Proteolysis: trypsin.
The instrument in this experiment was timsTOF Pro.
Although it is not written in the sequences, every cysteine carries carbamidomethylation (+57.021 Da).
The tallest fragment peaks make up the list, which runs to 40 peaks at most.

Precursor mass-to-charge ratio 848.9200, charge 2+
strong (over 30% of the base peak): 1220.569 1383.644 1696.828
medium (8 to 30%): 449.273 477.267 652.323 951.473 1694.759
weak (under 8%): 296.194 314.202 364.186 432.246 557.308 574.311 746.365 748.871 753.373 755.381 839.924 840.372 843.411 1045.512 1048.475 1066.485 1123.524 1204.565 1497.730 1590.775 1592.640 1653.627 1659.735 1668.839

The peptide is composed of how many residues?
16 residues.

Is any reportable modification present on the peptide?
No reportable modification.

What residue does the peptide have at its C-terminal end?
Residue: lysine (K).

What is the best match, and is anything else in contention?
LSIYPGDPTTPGYTSK (secure)

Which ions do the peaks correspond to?
ion	m/z
p	1696.828
y12	1220.569
y13	1383.644
y9	951.473
y6	652.323
b4	477.267
a4	449.273
b7	746.365
b3-H2O	296.194
b10	1045.512
b3	314.202
y11	1123.524
b5	574.311
p-H2O++	839.924
y14++	748.871
y10-H2O	1048.475
b8	843.411
y7	753.373
y10	1066.485
int SIY	364.186

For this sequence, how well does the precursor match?
Referenced to the computed m/z of 848.9251, the error is -6.0 ppm.

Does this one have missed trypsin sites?
No.

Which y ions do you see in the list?
y6, y7, y9, y10, y11, y12, y13 and y14.

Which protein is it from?
Uncharacterized protein (PDIGIT_LOCUS12450, A0A9W4UQT6), residues 247 to 262.